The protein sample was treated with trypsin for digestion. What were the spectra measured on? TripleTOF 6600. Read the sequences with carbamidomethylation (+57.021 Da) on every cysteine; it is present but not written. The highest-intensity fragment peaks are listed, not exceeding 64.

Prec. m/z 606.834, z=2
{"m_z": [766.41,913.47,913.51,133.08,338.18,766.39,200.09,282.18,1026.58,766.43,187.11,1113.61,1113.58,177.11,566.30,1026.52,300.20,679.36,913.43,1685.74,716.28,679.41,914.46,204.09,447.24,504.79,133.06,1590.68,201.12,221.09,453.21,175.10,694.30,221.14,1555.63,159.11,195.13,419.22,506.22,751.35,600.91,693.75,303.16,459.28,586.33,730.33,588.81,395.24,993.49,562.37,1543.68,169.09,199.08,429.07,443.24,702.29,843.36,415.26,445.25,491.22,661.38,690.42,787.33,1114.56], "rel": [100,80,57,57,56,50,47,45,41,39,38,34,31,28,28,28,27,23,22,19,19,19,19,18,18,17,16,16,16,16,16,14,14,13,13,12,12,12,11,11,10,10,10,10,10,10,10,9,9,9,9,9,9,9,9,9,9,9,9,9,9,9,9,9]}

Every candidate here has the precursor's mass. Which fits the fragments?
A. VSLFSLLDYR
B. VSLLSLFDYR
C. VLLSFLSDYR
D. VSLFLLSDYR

Selected: A, VSLFSLLDYR. How many b and y ions match? 11 for A, 7 for B, 3 for C and 9 for D.

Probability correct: 99%
Peak identities:
a2+: 159.11
b2-H2O+: 169.09
b2+: 187.11
b3-H2O+: 282.18
b3+: 300.20
y2+: 338.18
b4+: 447.24
y3+: 453.21
y8-H2O++: 504.79
y4+: 566.30
y5-H2O+: 661.38
y5+: 679.36
y6+: 766.41
y7+: 913.47
y8+: 1026.58
y9+: 1113.58
y9+ M+1: 1114.56